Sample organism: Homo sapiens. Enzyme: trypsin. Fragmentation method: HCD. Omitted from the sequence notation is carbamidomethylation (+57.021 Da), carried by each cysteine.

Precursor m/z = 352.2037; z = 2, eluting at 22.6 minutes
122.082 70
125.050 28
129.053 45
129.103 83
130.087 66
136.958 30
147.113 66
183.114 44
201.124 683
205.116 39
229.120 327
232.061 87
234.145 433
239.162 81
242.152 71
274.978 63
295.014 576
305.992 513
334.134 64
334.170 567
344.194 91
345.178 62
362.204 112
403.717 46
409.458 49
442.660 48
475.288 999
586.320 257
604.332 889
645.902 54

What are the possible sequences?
{"VELQSK": "99%"}

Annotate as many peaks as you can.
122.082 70 n/a
125.050 28 n/a
129.053 45 n/a
129.103 83 y1-H2O
130.087 66 y1-NH3
136.958 30 n/a
147.113 66 y1
183.114 44 n/a
201.124 683 a2
205.116 39 n/a
229.120 327 b2
232.061 87 n/a
234.145 433 y2
239.162 81 n/a
242.152 71 LQ internal
274.978 63 n/a
295.014 576 n/a
305.992 513 n/a
334.134 64 n/a
334.170 567 n/a
344.194 91 y3-H2O
345.178 62 y3-NH3
362.204 112 y3
403.717 46 n/a
409.458 49 n/a
442.660 48 n/a
475.288 999 y4
586.320 257 y5-H2O
604.332 889 y5
645.902 54 n/a

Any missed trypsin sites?
No, none.

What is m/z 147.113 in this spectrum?
Peak m/z 147.113 -> y1: the last residue (K), charge 1+.

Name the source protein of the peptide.
Keratin, type II cytoskeletal 2 epidermal (KRT2, P35908), residues 297 to 302.

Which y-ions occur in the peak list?
y1, y2, y3, y4 and y5.